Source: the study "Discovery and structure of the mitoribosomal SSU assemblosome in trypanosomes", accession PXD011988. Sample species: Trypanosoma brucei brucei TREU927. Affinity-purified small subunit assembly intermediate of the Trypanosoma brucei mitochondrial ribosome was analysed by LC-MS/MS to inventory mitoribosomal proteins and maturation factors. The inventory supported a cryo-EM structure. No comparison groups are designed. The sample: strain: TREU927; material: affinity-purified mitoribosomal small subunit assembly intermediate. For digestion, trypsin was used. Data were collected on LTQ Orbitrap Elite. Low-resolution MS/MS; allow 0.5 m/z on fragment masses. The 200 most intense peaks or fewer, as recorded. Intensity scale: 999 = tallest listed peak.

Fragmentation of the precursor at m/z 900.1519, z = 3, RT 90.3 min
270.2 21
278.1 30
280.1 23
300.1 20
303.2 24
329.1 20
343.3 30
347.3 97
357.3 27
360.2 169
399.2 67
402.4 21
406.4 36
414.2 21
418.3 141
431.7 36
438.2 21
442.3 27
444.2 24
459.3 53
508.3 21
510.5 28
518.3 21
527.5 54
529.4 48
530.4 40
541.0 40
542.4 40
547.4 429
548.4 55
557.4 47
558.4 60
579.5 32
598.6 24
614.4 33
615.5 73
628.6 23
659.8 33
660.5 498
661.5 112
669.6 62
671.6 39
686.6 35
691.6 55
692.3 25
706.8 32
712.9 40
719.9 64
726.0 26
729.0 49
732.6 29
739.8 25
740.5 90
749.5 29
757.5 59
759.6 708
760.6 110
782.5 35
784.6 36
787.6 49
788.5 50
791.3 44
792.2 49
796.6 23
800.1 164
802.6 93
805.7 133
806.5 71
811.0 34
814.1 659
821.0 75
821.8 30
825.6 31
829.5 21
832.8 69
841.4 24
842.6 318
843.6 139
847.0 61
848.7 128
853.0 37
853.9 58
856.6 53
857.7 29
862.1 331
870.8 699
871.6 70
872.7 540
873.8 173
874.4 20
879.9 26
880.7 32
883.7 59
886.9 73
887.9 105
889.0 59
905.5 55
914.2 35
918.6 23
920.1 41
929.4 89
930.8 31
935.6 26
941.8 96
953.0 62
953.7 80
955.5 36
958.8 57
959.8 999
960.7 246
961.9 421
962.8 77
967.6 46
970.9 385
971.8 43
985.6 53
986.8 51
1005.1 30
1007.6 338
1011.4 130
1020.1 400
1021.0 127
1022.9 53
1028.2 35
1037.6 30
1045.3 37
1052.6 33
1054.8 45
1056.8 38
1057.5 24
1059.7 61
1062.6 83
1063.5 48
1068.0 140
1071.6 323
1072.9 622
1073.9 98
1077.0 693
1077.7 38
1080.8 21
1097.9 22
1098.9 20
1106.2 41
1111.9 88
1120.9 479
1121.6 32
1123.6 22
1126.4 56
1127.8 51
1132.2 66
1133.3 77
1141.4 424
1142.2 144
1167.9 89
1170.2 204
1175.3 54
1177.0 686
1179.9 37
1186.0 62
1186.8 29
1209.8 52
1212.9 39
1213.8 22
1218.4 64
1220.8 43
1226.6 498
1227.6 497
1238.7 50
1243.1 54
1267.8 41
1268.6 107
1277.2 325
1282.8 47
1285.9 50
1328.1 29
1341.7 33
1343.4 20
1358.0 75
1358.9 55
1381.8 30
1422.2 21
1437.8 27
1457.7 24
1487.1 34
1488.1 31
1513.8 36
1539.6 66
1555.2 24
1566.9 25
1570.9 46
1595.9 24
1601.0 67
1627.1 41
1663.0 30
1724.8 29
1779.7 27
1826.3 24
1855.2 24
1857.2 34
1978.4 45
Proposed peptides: {"NMNVVQRPC(+57.02)IEDGLLSLVLEAVTK": "90%"}
Modifications: carbamidomethylation on C9
Elemental formula: C116H200N32O37S2
Calculated monoisotopic mass: 2697.4194 Da
Mass error: +5.4 ppm
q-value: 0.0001
From protein: Uncharacterized protein (Tb11.47.0024, Q387C7)
Taxon: Trypanosoma brucei
Observed mass: 2697.434 Da
Order not shown by the fragments: N1-N3, P8-E11, D12-G13, T23-K24
Ion assignments: 959.8 y9, 759.6 y7, 870.8 b15(2+), 1077.0 b19(2+), 1177.0 b21(2+), 814.1 b14(2+), 1072.9 y10, 872.7 y8, 660.5 y6, 1226.6 b22(2+), 1120.9 y20(2+), 547.4 y5, 1141.4 b20(2+), 961.9 b17-H2O(2+), 1020.1 b18(2+), 970.9 b17(2+), 1071.6 y19(2+), 842.6 b7, 960.7 y9 13C, 1170.2 y21(2+), 873.8 y8 13C, 360.2 b3, 418.3 y4, 1068.0 b19-H2O(2+), 843.6 b7 13C, 1011.4 b18-H2O(2+), 661.5 y6 13C, 760.6 y7 13C, 1268.6 b23-NH3(2+), 1073.9 y10 13C, 347.3 y3, 941.8 y9-H2O, 1167.9 y11-H2O or b21-H2O(2+), 929.4 y17(2+), 1111.9 y20-H2O(2+), 1358.0 y13, 1186.0 y11, 558.4 b5, 1358.9 y13 13C, 548.4 y5 13C, 459.3 b4, 1513.8 b13, 686.6 b6, 1857.2 y17, 1186.8 y11 13C